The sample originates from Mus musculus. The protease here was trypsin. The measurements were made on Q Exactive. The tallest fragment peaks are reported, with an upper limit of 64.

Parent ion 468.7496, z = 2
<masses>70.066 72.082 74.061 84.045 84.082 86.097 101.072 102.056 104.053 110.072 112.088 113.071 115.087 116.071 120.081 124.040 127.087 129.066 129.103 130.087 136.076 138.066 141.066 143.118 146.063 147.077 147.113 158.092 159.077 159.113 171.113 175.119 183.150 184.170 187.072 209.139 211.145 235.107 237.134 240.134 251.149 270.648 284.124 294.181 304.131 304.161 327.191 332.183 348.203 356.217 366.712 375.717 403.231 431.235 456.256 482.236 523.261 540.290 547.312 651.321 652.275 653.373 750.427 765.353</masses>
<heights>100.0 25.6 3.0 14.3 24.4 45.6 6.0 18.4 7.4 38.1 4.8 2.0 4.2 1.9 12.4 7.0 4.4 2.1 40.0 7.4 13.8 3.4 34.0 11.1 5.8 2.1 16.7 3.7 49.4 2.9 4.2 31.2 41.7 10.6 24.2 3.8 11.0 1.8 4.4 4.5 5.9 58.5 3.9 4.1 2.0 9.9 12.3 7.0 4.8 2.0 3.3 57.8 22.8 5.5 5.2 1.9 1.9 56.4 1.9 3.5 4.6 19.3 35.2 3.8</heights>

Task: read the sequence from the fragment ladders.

Precursor m/z = 468.7496, charge = 2+, neutral mass = 935.485 Da.

y series from the C-terminal end, starting value H2O + H+ (19.018):
y1 175.119: +156.101 = R
y2 304.161: +129.042 = E
y3 403.231: +99.070 = V
y4 540.290: +137.059 = H
y5 653.373: +113.083 = L/I
y6 750.427: +97.054 = P
What remains between the final y ion and the whole peptide (MH+)? 186.06 = a gap consistent with W, or A + D, or E + G

Reading the b ions from the N-terminus, with a proton (1.007) as the start:
b 187.072: +186.065 = a gap consistent with W, or A + D, or E + G
b 284.124: +97.052 = P

The steps fix (186.065 Da)PLHVER, where a mass stands for residues that they leave open. Each L may be isoleucine.

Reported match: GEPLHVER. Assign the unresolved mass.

186.065 Da is GE, whose residues add up to 186.064.
Its calculated mass is 935.482 Da, and the precursor gives 935.485.

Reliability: 99%
Peak annotations: 70.066 (imm. P); 270.648 (y4++); 375.717 (y6++); 540.290 (y4); 159.077 (a2); 86.097 (imm. L/I); 183.150 (PL-CO internal); 110.072 (imm. H); 750.427 (y6); 175.119 (y1); 72.082 (imm. V); 187.072 (b2); 403.231 (y3); 653.373 (y5); 102.056 (imm. E); 84.045 (imm. E-H2O); 327.191 (y5++); 211.145 (PL internal); 304.161 (y2); 251.149 (LH internal); 431.235 (y7-H2O++); 348.203 (PLH internal); 112.088 (imm. R-NH3); 237.134 (HV internal); 284.124 (b3); 209.139 (HV-CO internal); 158.092 (y1-NH3); 366.712 (y6-H2O++); 523.261 (y4-NH3)